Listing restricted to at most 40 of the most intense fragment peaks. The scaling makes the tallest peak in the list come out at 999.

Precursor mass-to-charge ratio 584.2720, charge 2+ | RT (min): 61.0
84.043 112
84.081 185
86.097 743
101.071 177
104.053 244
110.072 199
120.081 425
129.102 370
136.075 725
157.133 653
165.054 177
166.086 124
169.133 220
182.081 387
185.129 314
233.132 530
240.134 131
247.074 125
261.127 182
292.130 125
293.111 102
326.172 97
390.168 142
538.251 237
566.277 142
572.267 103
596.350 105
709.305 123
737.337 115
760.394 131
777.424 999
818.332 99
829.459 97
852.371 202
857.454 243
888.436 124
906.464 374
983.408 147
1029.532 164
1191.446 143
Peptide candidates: {"ALMDAQKEDF": "99%"}
Elemental formula: C50H78N12O18S | Precursor mass error: +1.4 ppm | Explained intensity: 37% | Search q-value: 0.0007 | Protein match: Laminin subunit beta-2 (LAMB2, P55268) | Taxon: Homo sapiens | Observed mass: 1166.529 Da | Residues the ladder does not order: A1-L2, A5-Q6, K7-D9
Matched peaks:
84.043 112 Imm-E-H2O
84.081 185 Imm-K-NH3
86.097 743 Imm-L/I
101.071 177 Imm-Q
104.053 244 Imm-M
110.072 199 ?
120.081 425 Imm-F
129.102 370 ?
136.075 725 ?
157.133 653 a2+
165.054 177 ?
166.086 124 y1+
169.133 220 ?
182.081 387 ?
185.129 314 b2+
233.132 530 ?
240.134 131 ?
247.074 125 ?
261.127 182 ?
292.130 125 ?
293.111 102 ?
326.172 97 ?
390.168 142 ?
538.251 237 y4+
566.277 142 ?
572.267 103 ?
596.350 105 ?
709.305 123 ?
737.337 115 y6+
760.394 131 ?
777.424 999 ?
818.332 99 ?
829.459 97 ?
852.371 202 y7+
857.454 243 ?
888.436 124 ?
906.464 374 ?
983.408 147 y8+
1029.532 164 ?
1191.446 143 ?

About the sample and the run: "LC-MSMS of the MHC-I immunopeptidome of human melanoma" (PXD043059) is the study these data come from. The biological material was derived from Homo sapiens. Conditions of this sample: extract: MHC class I immunoprecipitated peptides. No protease step here; the peptides were measured undigested. The peptides were measured on orbitrap.